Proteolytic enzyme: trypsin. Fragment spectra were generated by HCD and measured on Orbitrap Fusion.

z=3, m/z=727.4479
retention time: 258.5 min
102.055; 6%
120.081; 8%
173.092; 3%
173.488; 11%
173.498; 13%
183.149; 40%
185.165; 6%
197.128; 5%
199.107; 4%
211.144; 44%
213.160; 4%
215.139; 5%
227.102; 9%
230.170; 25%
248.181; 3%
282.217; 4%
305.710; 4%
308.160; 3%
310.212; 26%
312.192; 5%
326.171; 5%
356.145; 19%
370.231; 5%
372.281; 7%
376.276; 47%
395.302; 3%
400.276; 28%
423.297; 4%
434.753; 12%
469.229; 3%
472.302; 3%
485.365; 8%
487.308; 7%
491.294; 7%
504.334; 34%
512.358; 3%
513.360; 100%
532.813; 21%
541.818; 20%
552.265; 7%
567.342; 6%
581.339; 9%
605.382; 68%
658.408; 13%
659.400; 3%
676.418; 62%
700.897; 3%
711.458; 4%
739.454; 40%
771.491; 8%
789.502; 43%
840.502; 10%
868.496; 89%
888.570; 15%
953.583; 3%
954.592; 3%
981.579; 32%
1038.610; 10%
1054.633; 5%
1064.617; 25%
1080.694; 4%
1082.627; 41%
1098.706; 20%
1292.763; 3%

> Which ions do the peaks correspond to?
376.276 = y(1) | 504.334 = y(2) | 605.382 = y(3) | 676.418 = y(4) | 789.502 = y(5) | 888.570 = y(6) | 1098.706 = y(8) | 400.276 = b(2) | 513.360 = b(3) | 739.454 = b(5) | 868.496 = b(6) | 981.579 = b(7) | 1082.627 = b(8) | 1292.763 = b(10) | 487.308 = y(2)-NH3 | 658.408 = y(4)-H2O | 771.491 = y(5)-H2O | 1080.694 = y(8)-H2O | 1064.617 = b(8)-H2O | 372.281 = a(2) | 485.365 = a(3) | 711.458 = a(5) | 840.502 = a(6) | 953.583 = a(7) | 1054.633 = a(8) | 173.092 = AT internal | 183.149 = LP-CO internal | 185.165 = LV-CO internal | 197.128 = LT-H2O internal | 199.107 = TP internal | 211.144 = LP internal | 213.160 = LV internal | 215.139 = LT internal | 227.102 = PE internal | 310.212 = PLV internal | 312.192 = LTP internal | 356.145 = PEE internal | 423.297 = PLVL internal | 469.229 = LPEE internal | 102.055 = E immonium | 230.170 = intact tag | 954.592 = a(7) isotope

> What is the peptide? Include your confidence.
(tmt)-GLLPEELTPLVLATQK(tmt) [99%]

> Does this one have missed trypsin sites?
No, none.

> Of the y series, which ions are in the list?
y1, y2, y3, y4, y5, y6 and y8.

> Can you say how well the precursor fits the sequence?
Error -0.7 ppm vs. calculated m/z 727.4484.

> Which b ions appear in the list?
b2, b3, b5, b6, b7, b8 and b10.